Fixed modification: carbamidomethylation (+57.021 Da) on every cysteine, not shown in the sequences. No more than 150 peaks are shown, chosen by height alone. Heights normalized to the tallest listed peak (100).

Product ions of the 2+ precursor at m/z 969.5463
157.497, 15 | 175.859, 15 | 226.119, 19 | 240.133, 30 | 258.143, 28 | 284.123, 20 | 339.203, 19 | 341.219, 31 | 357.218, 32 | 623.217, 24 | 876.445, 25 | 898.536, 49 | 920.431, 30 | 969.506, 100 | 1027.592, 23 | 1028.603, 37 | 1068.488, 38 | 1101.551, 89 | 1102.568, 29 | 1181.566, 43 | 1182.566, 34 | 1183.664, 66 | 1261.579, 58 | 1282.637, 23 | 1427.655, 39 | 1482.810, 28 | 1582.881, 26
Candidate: EKVVAEVGDIPTVLVQNK 0.90
Elemental formula: C86H148N22O28
Error: -2.7 ppm
Backbone bonds with an ion: 5 of 17
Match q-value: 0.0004
From protein: Ras-related protein Rab-23 (RAB23, Q9ULC3)
Species: Homo sapiens
Stretches of unproven order: E1-K2, A5-V7, G8-I10, P11-K18
Marked peaks: 898.536 (y8), 1183.664 (y11), 1482.810 (y14), 258.143 (b2), 357.218 (b3), 240.133 (b2-H2O), 339.203 (b3-H2O), 341.219 (int. LVQ)

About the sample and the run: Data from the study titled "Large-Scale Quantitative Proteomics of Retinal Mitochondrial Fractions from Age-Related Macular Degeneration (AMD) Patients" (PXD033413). Sample: Homo sapiens. Conditions of this sample: material: retinal pigment epithelium, organelle-enriched fraction; clinical group: no AMD (Minnesota Grading System stage 1). Enzyme used for proteolysis: trypsin. The measurements were made on Orbitrap Fusion Lumos.